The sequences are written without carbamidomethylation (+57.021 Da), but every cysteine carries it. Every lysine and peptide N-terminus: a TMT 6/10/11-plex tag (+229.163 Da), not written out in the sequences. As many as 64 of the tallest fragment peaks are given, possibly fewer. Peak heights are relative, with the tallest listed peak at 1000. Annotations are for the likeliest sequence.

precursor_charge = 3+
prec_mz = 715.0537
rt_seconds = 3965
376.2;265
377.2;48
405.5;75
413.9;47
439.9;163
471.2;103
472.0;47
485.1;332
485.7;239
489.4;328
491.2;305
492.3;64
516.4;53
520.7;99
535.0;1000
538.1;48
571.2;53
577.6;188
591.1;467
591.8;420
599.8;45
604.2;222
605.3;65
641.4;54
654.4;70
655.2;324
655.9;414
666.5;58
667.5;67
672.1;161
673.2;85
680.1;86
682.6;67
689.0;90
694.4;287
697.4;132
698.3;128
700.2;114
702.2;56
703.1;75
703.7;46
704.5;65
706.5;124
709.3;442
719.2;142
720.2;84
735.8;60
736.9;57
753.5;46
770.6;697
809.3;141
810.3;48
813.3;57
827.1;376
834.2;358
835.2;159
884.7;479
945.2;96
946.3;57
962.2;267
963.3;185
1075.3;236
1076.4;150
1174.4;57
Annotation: y1 376.2, y2 491.2, y3 604.2, y4 719.2, y5 834.2, y6 962.2, y7 1075.3, y7^2 538.1, y8 1174.4, b3 571.2, b4 672.1, b5 809.3, b6^2 485.1, b7^2 535.0, b8^2 591.1, b9^2 655.2, b11^2 770.6, b12^2 827.1, b13^2 884.7, y4-NH3 702.2, y6-NH3 945.2, b10-H2O^2 703.7, precursor-H2O^3 709.3, y1 isotope 377.2, y2 isotope 492.3, y3 isotope 605.3, b4 isotope 673.2, y4 isotope 720.2, b5 isotope 810.3, y5 isotope 835.2, y6-NH3 isotope 946.3, y6 isotope 963.3, y7 isotope 1076.4
Match: DLLTHCVIQDDLDK, firm
Theoretical neutral mass: 2142.1397 Da | Precursor mass error: -0.2 ppm | Explained intensity: 66% | Cleavages seen: 11 of 13 | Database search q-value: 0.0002 | Source protein: Acyl-coenzyme A thioesterase 11 (Acot11, Q8VHQ9) | Measured neutral mass: 2142.139 Da | Stretches of unproven order: D1-L3

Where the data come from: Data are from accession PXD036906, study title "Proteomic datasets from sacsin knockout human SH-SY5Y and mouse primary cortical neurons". The sample material stems from Mus musculus. Enzyme: trypsin. Fragmentation type: CID. Fragments were measured at unit resolution, so match them within 0.5 m/z.